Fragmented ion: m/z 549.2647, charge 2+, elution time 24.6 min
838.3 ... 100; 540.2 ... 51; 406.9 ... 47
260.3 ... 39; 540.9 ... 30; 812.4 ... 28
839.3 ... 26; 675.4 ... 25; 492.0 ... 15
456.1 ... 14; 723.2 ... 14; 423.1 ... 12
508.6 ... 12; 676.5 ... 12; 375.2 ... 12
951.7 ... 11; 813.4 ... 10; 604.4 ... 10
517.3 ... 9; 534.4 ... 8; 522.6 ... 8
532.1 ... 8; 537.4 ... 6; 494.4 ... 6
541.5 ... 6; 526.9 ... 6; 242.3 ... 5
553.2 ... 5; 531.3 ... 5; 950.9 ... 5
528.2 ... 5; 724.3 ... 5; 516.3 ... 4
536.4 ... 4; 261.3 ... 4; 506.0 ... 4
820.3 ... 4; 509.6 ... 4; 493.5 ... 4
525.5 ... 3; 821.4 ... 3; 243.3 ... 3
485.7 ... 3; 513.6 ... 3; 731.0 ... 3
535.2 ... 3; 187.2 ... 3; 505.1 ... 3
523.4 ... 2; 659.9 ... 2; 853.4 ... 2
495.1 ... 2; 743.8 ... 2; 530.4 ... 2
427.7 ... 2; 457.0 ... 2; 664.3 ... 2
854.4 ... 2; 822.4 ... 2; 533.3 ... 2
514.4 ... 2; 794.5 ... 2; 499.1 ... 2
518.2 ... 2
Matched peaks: 260.3 y2, 375.2 y3, 604.4 y5, 675.4 y6, 812.4 y7, 406.9 y7++, 456.1 y8++, 492.0 y9++, 187.2 b2, 423.1 b4, 494.4 b5, 723.2 b7, 838.3 b8, 794.5 y7-H2O, 820.3 b8-H2O, 540.2 prec-H2O++, 676.5 y6 M+1, 724.3 b7 M+1, 813.4 y7 M+1, 839.3 b8 M+1
Call: DAVHANDDLK [0.99]
PTMs: none | Molecular formula: C45H72N14O18 | Mass error: -0.0 ppm | Cleavages seen: 7 of 9 | Precursor neutral mass: 1096.515 Da | Cleavage: one end was not made by the enzyme | Order not fixed by the main ion series: N6-D7, L9-K10

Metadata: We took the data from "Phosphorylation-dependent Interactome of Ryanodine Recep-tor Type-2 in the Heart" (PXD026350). The sample is from Mus musculus. Recorded for this sample: material: heart ventricle lysate; treatment: IgG isotype control antibody. The protease used was trypsin. Instrument used: LTQ Orbitrap Discovery. Fragmentation used: CID. Low-resolution MS/MS; allow 0.5 m/z on fragment masses.